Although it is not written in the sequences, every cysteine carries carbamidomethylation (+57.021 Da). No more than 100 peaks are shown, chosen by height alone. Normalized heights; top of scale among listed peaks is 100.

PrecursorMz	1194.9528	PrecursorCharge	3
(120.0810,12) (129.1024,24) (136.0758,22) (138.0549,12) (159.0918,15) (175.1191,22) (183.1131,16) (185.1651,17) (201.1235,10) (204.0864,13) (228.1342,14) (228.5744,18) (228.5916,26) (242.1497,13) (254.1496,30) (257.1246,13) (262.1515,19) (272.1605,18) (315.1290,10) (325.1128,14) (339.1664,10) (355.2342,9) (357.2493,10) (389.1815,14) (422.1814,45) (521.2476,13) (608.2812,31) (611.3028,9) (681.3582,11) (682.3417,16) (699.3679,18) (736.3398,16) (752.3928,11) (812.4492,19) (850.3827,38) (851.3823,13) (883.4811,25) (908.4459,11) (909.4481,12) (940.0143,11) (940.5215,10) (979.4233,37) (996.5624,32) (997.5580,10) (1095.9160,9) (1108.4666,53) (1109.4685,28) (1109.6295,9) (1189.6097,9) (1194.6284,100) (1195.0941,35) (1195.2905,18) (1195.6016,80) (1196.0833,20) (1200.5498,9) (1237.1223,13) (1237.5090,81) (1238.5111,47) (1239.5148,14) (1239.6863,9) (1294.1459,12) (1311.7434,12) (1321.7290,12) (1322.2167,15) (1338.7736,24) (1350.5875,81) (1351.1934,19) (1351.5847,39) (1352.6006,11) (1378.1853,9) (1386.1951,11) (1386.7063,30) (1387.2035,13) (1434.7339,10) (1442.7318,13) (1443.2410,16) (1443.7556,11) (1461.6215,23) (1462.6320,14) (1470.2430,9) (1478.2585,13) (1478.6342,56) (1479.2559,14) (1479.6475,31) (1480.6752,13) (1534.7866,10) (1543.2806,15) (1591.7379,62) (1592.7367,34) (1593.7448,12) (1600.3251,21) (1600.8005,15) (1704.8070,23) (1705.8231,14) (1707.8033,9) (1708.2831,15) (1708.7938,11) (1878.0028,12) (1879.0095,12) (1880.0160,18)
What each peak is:
175.1191	y1
262.1515	y2
422.1814	y3
521.2476	y4
608.2812	y5
736.3398	y6
850.3827	y7
979.4233	y8
1108.4666	y9
1237.5090	y10
1350.5875	y11
1478.6342	y12
1591.7379	y13
1704.8070	y14
1294.1459	y22++
1386.1951	y24++
1442.7318	y25++
1478.2585	y26++
201.1235	b2
272.1605	b3
699.3679	b7
812.4492	b8
883.4811	b9
996.5624	b10
1239.6863	b12
1338.7736	b13
940.0143	b18++
1461.6215	y12-NH3
183.1131	b2-H2O
254.1496	b3-H2O
611.3028	b6-NH3
681.3582	b7-H2O
682.3417	b7-NH3
1321.7290	b13-NH3
1479.2559	b27-H2O++
228.1342	internal-LN
242.1497	internal-QL
257.1246	internal-QQ
315.1290	internal-NEA
355.2342	internal-QLL
851.3823	y7 iso1
940.5215	b18++ iso1
997.5580	b10 iso1
1109.4685	y9 iso1
1238.5111	y10 iso1
1239.5148	y10 iso2
1351.5847	y11 iso1
1386.7063	y24++ iso1
1387.2035	y24++ iso2
1443.2410	y25++ iso1
1462.6320	y12-NH3 iso1
1479.6475	y12 iso1
1592.7367	y13 iso1
1593.7448	y13 iso2
1705.8231	y14 iso1
Matches:
#1 LSALNEALALDKVGLNQQLLQLEEENQSVCSR (secure, 99%)
Mods: only the fixed ones; Elemental formula: C151H256N44O54S; Theoretical neutral mass: 3581.8359 Da; Mass error: +0.2 ppm; Bond coverage: 23 of 31; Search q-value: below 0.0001; Taxon: Homo sapiens; Measured neutral mass: 3581.837 Da; Order not shown by the fragments: L1-S2, L4-E6, D11-K12, G14-Q18

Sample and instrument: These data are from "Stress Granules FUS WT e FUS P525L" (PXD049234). Material from Homo sapiens was analysed. Conditions of this sample: material: stress granule immunoprecipitate; genotype: FUS wild type; treatment: anti-GFP pull-down (GFP-G3BP1); stress: sodium arsenite 0.5 mM. Enzymatic digestion was performed using trypsin. For these measurements the instrument was Orbitrap Exploris 480 and fragmentation was done by HCD.